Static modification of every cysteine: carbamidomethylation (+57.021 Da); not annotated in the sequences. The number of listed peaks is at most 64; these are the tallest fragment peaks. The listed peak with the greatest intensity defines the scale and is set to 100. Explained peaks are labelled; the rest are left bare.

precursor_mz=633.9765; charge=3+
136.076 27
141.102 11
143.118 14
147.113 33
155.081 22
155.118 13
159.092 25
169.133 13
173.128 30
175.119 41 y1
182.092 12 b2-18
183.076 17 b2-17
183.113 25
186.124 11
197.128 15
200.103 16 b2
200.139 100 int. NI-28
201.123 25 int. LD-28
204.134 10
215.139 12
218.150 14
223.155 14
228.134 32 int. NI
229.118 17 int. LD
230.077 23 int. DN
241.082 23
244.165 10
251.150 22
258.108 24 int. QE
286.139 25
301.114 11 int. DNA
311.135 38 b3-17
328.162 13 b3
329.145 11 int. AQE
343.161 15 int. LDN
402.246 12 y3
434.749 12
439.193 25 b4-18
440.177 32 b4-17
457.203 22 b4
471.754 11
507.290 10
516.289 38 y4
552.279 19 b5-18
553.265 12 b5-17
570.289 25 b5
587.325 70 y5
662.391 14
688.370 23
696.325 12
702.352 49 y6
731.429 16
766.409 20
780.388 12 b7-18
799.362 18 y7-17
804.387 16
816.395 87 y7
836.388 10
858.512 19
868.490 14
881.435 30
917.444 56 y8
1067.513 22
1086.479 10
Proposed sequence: QAQEILDNATNDANNIR (very high, 99%)
Elemental formula: C76H126N26O31
Monoisotopic mass: 1898.9082 Da
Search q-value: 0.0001
Organism: Roseburia intestinalis

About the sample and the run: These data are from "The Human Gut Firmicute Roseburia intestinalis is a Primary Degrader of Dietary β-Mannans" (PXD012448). The specimen is from Roseburia intestinalis L1-82. Recorded for this sample: strain: L1-82; genome: PRJNA30005; medium: YCFA with 0.5% glucose; time: mid-exponential phase. The digestion used trypsin. Instrument and fragmentation method: Q Exactive, HCD.